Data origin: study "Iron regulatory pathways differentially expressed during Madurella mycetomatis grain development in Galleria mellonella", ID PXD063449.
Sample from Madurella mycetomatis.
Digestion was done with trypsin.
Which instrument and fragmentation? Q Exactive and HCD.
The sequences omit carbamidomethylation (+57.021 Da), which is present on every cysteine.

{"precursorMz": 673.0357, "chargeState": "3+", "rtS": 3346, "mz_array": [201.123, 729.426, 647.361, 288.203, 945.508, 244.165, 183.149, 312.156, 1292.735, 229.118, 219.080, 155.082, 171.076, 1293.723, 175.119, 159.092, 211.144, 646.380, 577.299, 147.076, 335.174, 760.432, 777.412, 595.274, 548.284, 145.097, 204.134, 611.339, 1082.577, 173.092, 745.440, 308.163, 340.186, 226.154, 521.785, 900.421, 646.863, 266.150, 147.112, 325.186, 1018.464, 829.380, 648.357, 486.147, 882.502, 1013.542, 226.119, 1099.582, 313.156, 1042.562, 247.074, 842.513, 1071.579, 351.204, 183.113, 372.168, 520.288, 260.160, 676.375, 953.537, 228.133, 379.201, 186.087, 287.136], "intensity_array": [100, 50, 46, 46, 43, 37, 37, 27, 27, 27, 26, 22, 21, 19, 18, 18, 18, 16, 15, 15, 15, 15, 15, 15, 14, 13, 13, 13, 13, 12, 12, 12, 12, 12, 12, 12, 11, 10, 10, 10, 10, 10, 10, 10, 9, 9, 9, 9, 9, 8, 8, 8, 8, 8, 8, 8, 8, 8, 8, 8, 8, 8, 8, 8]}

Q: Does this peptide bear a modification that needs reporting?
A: No modification to report.

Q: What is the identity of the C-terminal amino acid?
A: K (lysine).

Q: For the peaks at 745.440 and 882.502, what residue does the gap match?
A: Subtraction gives 137.062, which matches the residue mass of histidine (H) (137.059).

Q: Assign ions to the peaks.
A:
147.112,y1 +K
244.165,y2 +P
646.380,y6
745.440,y7 +V
882.502,y8 +H
953.537,y9 +A
1082.577,y10 +E
646.863,y12(2+) +PI
229.118,b2 +DI
226.154,y2-H2O
312.156,b3-H2O
595.274,b6-NH3
777.412,b15-H2O(2+)
201.123,a2
287.136,internal TAN
325.186,internal NPL
340.186,internal PIE
548.284,internal PIEAH

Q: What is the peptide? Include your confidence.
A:
#1 DITANPLPIEAHVISTTPK | almost certain, 99%

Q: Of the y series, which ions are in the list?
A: y1, y2, y6, y7, y8, y9, y10 and y12.

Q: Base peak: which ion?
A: That's a2 at m/z 201.123, in other words the first 2 residues (DI), charge 1+, minus CO.

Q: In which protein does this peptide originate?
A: Meiotically up-regulated gene 60 protein (MMYC01_205559, A0A175W0W0), residues 118 to 136.

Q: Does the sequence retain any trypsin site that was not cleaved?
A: Missed cleavages: none.